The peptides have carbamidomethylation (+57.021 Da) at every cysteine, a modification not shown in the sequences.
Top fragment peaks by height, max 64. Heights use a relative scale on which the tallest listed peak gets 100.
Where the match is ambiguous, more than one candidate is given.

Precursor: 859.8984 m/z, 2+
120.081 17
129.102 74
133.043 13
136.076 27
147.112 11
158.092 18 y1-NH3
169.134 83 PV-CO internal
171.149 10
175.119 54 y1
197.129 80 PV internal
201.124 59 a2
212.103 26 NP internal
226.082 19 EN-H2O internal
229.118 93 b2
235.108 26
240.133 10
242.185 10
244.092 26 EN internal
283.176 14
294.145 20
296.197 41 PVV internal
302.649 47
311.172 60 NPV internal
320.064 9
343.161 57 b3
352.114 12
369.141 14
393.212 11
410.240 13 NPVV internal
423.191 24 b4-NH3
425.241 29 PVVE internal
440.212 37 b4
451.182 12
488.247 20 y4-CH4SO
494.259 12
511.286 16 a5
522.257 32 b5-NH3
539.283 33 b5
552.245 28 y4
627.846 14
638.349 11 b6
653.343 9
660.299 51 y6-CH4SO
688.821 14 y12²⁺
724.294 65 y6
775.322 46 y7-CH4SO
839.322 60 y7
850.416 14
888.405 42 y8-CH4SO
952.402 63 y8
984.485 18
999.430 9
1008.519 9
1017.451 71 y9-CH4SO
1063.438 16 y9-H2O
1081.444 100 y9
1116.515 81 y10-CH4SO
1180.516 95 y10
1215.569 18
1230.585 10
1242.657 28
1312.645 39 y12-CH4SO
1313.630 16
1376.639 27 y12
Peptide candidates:
1. VENPVVELDGDEM(ox)TR, 0.99
PTMs: oxidation on M13; Theoretical neutral mass: 1717.7829 Da; Precursor mass error: -0.4 ppm; Explained intensity: 77%; Measured neutral mass: 1717.782 Da; Residues the ladder does not order: V1-E2, G10-D11, E12-T14

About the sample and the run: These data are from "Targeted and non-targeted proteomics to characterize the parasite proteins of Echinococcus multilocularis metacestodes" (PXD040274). The specimen is from Echinococcus multilocularis. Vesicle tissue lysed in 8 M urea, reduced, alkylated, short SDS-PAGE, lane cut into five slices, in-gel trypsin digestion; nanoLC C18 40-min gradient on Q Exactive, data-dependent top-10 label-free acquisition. The sample: material: metacestode vesicle tissue; method: nanoLC C18, Q Exactive, data-dependent label-free. Digestion enzyme: trypsin. The fragmentation method was HCD.